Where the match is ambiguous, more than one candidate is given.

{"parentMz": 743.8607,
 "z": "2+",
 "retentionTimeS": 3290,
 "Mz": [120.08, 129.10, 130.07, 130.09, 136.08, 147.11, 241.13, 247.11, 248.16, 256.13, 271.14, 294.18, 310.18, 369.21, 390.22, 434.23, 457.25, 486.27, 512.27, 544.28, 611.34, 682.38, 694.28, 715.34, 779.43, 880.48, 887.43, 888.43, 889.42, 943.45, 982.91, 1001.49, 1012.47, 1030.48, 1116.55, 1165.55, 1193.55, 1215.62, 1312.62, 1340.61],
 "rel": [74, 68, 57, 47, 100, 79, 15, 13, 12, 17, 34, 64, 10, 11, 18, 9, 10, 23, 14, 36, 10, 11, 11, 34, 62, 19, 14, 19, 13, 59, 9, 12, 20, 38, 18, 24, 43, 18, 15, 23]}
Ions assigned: {"120.08": "imm F", "129.10": "y1-H2O+", "130.09": "y1-NH3+", "136.08": "imm Y", "147.11": "y1+", "241.13": "b2-NH3+", "294.18": "y2+", "457.25": "y3+", "486.27": "b4+", "544.28": "y4+", "715.34": "b6+", "943.45": "b8+", "1012.47": "b9-H2O+", "1030.48": "b9+", "1165.55": "a10+", "1193.55": "b10+", "1312.62": "a11+", "1340.61": "b11+"}
Ranked matches:
1) TRLDNDLDSYFK (99%)
Modified residues: none | Elemental formula: C65H99N17O23 | Calculated mass: 1485.7100 Da | Precursor mass error: -2.1 ppm | Matched intensity: 65% | Bond coverage: 6 of 11 | Protein match: FoP domain-containing protein, putative (PF3D7_0519700, C0H4F1) | Order taken from the database: T1-D4, N5-D6, L7-D8

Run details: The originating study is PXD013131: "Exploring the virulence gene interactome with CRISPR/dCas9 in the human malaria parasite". Sampled organism(s): Plasmodium falciparum 3D7. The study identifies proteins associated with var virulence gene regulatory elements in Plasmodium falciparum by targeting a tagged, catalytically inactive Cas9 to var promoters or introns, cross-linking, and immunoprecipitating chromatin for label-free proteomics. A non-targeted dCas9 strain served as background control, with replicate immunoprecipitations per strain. Formaldehyde cross-linked ring-stage parasites, nuclear chromatin sonicated, anti-HA immunoprecipitation of dCas9-3HA, on-bead trypsin/LysC digestion, C18 StageTip desalting; nanoLC-MS/MS data-dependent label-free on Q Exactive HF-X. Experimental condition: strain: 3D7. Protease: trypsin. How were the spectra acquired? On Q Exactive HF-X, using HCD.